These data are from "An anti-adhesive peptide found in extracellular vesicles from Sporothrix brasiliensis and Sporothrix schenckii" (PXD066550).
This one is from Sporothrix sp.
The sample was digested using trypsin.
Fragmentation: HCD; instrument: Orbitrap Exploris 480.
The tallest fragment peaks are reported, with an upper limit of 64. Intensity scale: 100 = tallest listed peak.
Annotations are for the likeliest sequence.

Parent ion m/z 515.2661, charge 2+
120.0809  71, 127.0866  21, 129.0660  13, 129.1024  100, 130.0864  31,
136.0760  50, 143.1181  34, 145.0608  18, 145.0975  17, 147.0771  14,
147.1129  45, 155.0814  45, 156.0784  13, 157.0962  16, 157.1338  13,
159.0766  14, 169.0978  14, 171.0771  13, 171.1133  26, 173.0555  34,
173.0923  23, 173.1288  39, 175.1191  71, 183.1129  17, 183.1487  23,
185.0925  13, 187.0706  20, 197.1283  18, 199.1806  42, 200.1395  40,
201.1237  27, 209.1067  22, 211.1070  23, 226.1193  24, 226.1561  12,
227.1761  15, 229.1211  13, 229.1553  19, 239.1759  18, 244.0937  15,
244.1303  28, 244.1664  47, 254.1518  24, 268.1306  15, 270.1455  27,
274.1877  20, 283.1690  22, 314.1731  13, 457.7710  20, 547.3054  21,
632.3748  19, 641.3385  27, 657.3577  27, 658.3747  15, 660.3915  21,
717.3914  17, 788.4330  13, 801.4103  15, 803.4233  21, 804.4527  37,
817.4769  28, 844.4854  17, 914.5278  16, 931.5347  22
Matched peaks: 129.10 -> y_1-H2O, 130.09 -> y_1-NH3, 145.06 -> a_1, 147.11 -> y_1, 173.06 -> b_1, 226.16 -> y_2-H2O, 244.17 -> y_2, 657.36 -> y_6
Proposed peptide: (+43.01)-ESIADQVPK
Certainty: 0.35
Runners-up: something else (prob. 0.65)
Neutral mass: 1028.518 Da